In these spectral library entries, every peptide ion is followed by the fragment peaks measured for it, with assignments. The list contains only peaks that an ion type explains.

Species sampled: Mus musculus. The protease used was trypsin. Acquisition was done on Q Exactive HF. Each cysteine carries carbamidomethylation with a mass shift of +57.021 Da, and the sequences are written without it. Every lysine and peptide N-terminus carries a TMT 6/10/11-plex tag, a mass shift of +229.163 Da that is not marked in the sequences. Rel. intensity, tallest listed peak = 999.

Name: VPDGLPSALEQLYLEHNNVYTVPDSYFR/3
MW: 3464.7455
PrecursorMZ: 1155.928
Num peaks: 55
101.0716 61 Q immonium
110.0718 372 H immonium
120.0812 70 F immonium
136.0759 131 Y immonium
158.0927 40 y1-17
167.0818 109 internal-PS-18
175.1192 182 y1
185.0922 69 internal-PS
213.0875 83 internal-PD
230.1705 999 whole tag
238.1189 197 internal-PSA-18
240.0981 62 internal-EQ-18
243.1343 76 internal-LE
249.0986 43 internal-EH-18
249.1599 49 internal-LY-28
252.1095 93 internal-HN
256.1295 134 internal-PSA
258.1088 53 internal-EQ
267.1093 53 internal-EH
270.1088 179 internal-PDG
277.1551 40 internal-LY
300.1196 68 internal-PDS
301.2440 560 a1
305.1610 90 y2-17
322.1879 42 y2
329.2388 659 b1
353.1820 38 internal-LEQ-18
355.1978 111 internal-GLPS
366.1532 44 internal-HNN
369.2138 80 internal-LPSA
371.1930 69 internal-LEQ
383.1927 72 internal-PDGL
465.2211 44 internal-HNNV
480.2456 40 internal-PDGLP
498.2567 143 internal-PSALE
541.3195 288 b3
572.2838 671 y4
598.3411 188 b4
626.3151 103 internal-PSALEQ
683.4302 181 a5
711.4252 717 b5
767.3367 88 y6-17
784.3641 366 y6
883.4327 86 y7
895.5103 74 b7
966.5491 201 b8
984.4808 111 y8
1079.6326 86 b9
1147.5439 171 y9
1208.6754 92 b10
1246.6116 57 y10
1336.7335 54 b11
1360.6570 76 y11
1474.6980 87 y12
1611.7573 55 y13
Estimated probability: 99%